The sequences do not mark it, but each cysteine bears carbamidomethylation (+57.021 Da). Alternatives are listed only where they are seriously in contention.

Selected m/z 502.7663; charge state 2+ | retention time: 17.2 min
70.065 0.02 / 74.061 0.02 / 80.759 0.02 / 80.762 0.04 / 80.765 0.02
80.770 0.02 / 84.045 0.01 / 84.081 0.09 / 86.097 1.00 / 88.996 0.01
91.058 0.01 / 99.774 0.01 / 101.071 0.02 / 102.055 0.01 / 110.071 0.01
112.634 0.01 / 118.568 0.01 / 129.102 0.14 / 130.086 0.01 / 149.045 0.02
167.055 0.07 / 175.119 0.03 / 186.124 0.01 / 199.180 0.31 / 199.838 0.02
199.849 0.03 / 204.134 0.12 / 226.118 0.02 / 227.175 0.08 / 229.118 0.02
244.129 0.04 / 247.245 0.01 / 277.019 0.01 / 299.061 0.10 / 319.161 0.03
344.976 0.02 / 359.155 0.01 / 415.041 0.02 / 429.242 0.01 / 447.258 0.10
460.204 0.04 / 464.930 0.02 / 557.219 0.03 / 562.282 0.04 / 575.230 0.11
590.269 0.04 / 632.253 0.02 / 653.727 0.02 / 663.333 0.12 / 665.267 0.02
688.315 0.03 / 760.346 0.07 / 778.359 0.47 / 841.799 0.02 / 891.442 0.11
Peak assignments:
204.134,y2
319.161,y3
447.258,y4
562.282,y5
663.333,y6
778.359,y7
891.442,y8
227.175,b2
129.102,y1-H2O
130.086,y1-NH3
186.124,y2-H2O
429.242,y4-H2O
760.346,y7-H2O
199.180,a2
229.118,internal LD
244.129,internal DK
359.155,internal DKD
460.204,internal DTDK
74.061,imm T
84.081,imm K-NH3
86.097,imm L/I
Hits:
1. ILDTDKDGK (99%)
Molecular formula: C42H73N11O17; Calculated mass: 1003.5186 Da; Matched intensity: 77%; Protein match: EF-hand domain-containing protein (A0A5K4FCA5); Residues: 340-348; Neutral mass: 1003.518 Da; Residues whose order the peaks leave open: G8-K9

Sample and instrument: Organism of origin: Schistosoma mansoni. enzyme=trypsin.